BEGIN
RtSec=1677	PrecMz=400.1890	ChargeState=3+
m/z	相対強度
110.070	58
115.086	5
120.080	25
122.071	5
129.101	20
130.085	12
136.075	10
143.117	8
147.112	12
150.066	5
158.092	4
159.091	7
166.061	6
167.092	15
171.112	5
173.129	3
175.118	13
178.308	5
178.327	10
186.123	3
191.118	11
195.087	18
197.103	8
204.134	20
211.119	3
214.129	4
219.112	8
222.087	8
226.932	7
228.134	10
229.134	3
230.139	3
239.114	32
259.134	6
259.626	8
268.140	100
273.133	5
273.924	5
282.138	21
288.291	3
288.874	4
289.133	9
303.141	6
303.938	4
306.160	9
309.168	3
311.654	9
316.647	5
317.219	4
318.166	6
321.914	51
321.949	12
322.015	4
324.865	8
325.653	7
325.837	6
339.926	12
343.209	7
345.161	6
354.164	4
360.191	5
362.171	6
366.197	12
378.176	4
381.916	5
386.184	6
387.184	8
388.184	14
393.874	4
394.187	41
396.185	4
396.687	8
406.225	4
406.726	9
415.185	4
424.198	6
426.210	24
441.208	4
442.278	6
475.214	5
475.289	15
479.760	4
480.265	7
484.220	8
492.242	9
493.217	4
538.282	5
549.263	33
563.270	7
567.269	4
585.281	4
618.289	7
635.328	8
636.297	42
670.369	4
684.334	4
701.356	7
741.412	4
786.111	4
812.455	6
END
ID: GRPDHSGWMR, very strong, 99%
Mods: none
Formula: C50H75N19O14S
Calculated monoisotopic mass: 1197.5462 Da
Bond coverage: 7 of 9
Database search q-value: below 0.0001
Measured neutral mass: 1197.545 Da
Peptide ends: one end was not made by the enzyme
Fragment assignments: 110.070 = immonium H; 158.092 = y1-NH3; 159.091 = immonium W; 175.118 = y1; 197.103 = b2-NH3; 214.129 = b2; 273.133 = b5-H2O²⁺; 282.138 = b5²⁺; 289.133 = y2-NH3; 306.160 = y2; 316.647 = b6-H2O²⁺; 325.653 = b6²⁺; 345.161 = b7-H2O²⁺; 354.164 = b7²⁺; 378.176 = y6-H2O²⁺; 387.184 = y6²⁺; 394.187 = precursor-H2O³⁺; 426.210 = b4; 475.214 = y3-NH3; 484.220 = y8-H2O²⁺; 492.242 = y3; 493.217 = y8²⁺; 549.263 = y4; 563.270 = b5; 618.289 = y5-H2O; 636.297 = y5

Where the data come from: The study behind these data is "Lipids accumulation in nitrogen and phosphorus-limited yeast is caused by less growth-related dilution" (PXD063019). The study's record names Yarrowia lipolytica and Rhodotorula toruloides. Protease: trypsin. The data were collected using HCD fragmentation.